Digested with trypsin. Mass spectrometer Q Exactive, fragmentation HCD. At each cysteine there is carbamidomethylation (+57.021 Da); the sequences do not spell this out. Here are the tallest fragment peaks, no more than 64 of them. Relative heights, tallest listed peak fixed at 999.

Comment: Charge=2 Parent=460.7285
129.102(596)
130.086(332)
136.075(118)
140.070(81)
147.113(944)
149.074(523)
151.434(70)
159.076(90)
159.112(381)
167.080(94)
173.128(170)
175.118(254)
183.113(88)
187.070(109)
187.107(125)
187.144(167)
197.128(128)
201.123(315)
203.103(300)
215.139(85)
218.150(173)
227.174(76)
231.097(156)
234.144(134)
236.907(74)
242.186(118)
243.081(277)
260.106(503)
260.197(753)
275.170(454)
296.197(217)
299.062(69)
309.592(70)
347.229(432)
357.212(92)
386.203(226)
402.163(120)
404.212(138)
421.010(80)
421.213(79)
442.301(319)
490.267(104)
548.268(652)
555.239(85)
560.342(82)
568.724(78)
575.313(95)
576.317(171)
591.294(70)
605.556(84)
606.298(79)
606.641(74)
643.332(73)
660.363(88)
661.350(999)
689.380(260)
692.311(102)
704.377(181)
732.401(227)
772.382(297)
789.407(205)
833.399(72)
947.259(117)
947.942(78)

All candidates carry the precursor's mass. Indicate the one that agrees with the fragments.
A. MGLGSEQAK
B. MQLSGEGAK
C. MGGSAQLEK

Answer: B
b and y ion matches: 4 for A, 8 for B and 3 for C.

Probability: 0.99
Fragment ions: {"y1-H2O": 129.102, "y1-NH3": 130.086, "y1": 147.113, "int(GE-CO)": 159.076, "int(GE)": 187.070, "y2-NH3": 201.123, "y2": 218.150, "b2-NH3": 243.081, "b2": 260.106, "y3": 275.170, "y4-H2O": 386.203, "y4": 404.212, "y6": 548.268, "y7": 661.350, "y8-NH3": 772.382, "y8": 789.407}